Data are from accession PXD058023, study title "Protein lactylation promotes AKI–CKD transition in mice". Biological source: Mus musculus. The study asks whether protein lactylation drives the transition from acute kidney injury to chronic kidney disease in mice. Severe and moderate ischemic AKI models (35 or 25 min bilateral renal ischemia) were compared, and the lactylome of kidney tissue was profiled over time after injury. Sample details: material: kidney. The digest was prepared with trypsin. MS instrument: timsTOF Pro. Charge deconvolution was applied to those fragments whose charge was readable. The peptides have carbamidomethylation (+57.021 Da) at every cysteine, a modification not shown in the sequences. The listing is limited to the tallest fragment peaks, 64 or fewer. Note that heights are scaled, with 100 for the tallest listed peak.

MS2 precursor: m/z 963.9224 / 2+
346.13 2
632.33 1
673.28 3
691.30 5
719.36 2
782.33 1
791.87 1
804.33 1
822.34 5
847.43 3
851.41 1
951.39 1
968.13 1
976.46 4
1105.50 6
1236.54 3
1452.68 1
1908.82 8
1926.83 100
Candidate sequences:
  ESEMK[hydroxyisobutyryl]MEEQSDQLEK (confidence 90%)
Elemental formula: C77H127N19O34S2; Explained intensity: 91%; Bonds covered: 7 of 14; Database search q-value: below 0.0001; Order not fixed by the main ion series: E1-E3, M4-K5, D11-K15
Ion assignments: [(346.13, "b(3)"), (632.33, "y(5)"), (673.28, "b(5)-18"), (691.30, "b(5)"), (719.36, "y(6)"), (804.33, "b(6)-18"), (822.34, "b(6)"), (847.43, "y(7)"), (951.39, "b(7)"), (976.46, "y(8)"), (1105.50, "y(9)"), (1236.54, "y(10)"), (1926.83, "parent")]